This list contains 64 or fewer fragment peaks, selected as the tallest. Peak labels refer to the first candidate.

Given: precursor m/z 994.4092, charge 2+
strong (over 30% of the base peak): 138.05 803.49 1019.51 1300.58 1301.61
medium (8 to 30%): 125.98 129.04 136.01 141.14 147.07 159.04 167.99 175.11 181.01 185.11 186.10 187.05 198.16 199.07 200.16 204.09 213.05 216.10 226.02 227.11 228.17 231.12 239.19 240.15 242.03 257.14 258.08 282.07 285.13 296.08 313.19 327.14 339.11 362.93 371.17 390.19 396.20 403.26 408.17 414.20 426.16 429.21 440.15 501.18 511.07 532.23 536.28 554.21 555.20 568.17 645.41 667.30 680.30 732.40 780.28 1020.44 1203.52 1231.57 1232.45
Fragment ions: 175.11 -> y1+; 403.26 -> y3+; 532.23 -> y4+; 645.41 -> y5+; 732.40 -> y6+; 803.49 -> y7+; 1019.51 -> y9+; 1203.52 -> y11-H3PO4+; 1300.58 -> y12-H3PO4+; 285.13 -> b4-H2O+; 414.20 -> b5-H2O+; 501.18 -> b6-H2O+; 1020.44 -> y9+ iso1
Proposed sequence: GSGTESAPS[Phospho]DTDASLEVER
Reliability: 75%
Not ruled out: GSGTES[Phospho]APSDTDASLEVER, probability 15%
Localization is not certain.
Source protein: Tectonin beta-propeller repeat-containing protein 1 (Tecpr1, Q80VP0); Protein positions: 405-423; Precursor neutral mass: 1986.804 Da

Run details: The analysed material came from Mus musculus. Which instrument? Orbitrap Fusion Lumos. Expect fragment mass errors of up to 0.5 m/z.